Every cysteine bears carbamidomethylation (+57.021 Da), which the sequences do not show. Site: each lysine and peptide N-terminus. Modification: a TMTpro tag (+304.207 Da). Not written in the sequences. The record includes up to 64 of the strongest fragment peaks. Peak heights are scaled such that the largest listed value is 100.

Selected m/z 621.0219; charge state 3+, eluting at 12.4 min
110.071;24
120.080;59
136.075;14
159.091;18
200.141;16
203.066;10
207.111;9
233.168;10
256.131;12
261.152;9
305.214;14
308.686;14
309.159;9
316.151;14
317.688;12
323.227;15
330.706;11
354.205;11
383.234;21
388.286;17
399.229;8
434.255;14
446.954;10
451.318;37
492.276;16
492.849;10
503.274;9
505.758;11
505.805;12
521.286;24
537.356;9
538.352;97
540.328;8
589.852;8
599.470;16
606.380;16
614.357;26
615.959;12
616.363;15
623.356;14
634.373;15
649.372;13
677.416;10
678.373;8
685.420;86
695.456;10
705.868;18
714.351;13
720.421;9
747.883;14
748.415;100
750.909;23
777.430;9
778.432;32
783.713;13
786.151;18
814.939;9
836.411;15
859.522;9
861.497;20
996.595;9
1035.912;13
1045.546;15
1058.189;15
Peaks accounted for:
| m/z | ion |
|---|---|
| 120.080 | immonium F |
| 203.066 | internal DS |
| 305.214 | tag ion |
| 316.151 | internal IDS |
| 434.255 | b1 |
| 451.318 | y1 |
| 492.276 | y6-NH3^2 |
| 503.274 | b2-H2O |
| 521.286 | b2 |
| 538.352 | y2 |
| 606.380 | a3 |
| 614.357 | y8^2 |
| 616.363 | b3-H2O |
| 634.373 | b3 |
| 685.420 | y3 |
| 720.421 | a4 |
| 748.415 | b4 |
| 861.497 | b5 |
| 1045.546 | b7-H2O |
ID: ESLNIDSIFSK
Confidence: confident, 99%
Chemical formula: C71[13C]14H139N15[15N]4O26; Theoretical neutral mass: 1860.0490 Da; Precursor error: -2.7 ppm; Bond coverage: 8 of 10; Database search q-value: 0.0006; Taxon: Homo sapiens; Neutral mass: 1860.044 Da; Order taken from the database: D6-I8

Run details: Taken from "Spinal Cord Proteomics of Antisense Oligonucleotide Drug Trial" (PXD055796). Organism of origin: Homo sapiens. The protease here was trypsin. MS/MS on Orbitrap Astral, fragmentation by HCD.